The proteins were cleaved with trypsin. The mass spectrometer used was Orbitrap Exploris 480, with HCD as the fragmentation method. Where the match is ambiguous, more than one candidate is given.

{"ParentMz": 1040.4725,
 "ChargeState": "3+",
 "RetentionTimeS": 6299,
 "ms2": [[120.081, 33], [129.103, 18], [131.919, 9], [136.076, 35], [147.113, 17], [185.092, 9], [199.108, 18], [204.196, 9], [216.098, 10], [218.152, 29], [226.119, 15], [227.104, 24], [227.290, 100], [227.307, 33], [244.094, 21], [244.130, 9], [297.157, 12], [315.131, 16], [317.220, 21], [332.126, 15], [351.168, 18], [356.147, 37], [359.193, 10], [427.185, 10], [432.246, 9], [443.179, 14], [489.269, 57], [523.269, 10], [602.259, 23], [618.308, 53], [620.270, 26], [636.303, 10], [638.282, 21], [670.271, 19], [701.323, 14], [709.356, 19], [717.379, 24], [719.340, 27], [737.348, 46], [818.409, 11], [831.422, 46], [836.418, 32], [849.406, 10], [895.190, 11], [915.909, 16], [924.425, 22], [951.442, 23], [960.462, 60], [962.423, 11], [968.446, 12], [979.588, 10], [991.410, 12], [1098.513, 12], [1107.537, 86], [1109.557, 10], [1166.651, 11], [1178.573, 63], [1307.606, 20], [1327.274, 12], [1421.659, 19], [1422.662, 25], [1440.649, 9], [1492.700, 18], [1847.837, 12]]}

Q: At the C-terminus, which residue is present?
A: Lysine [K].

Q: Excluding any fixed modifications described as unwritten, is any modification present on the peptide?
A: No reportable modification.

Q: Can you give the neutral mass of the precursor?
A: Evaluating 3 × (m/z − 1.00728) gives 3118.396 Da.

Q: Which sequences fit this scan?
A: {"TGGYSTAVVDFSSPEEANEAFENVEGDVAK": "almost certain"}

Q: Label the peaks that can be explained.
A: 120.081 (imm F), 129.103 (y(1)-H2O), 136.076 (imm Y), 147.113 (y(1)), 185.092 (internal SP), 199.108 (internal PE-CO), 216.098 (b(3)), 218.152 (y(2)), 227.104 (internal PE), 244.094 (internal NE), 315.131 (internal EAN), 317.220 (y(3)), 356.147 (internal PEE), 359.193 (y(7)++), 427.185 (internal PEEA), 432.246 (y(4)), 443.179 (internal SPEE), 489.269 (y(5)), 618.308 (y(6)), 620.270 (b(7)-H2O), 638.282 (b(7)), 670.271 (internal PEEANE), 709.356 (a(8)), 717.379 (y(7)), 719.340 (b(8)-H2O), 737.348 (b(8)), 818.409 (b(9)-H2O), 831.422 (y(8)), 836.418 (b(9)), 915.909 (y(17)-NH3++), 924.425 (y(17)++), 951.442 (b(10)), 960.462 (y(9)), 1098.513 (b(11)), 1107.537 (y(10)), 1178.573 (y(11)), 1307.606 (y(12)), 1421.659 (y(13)), 1422.662 (y(13) isotope), 1492.700 (y(14)), 1847.837 (y(17))

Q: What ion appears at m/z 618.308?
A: For m/z 618.308, the assignment is y(6): the last 6 residues (EGDVAK), charge 1+.

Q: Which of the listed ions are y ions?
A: y1, y2, y3, y4, y5, y6, y7, y8, y9, y10, y11, y12, y13, y14 and y17.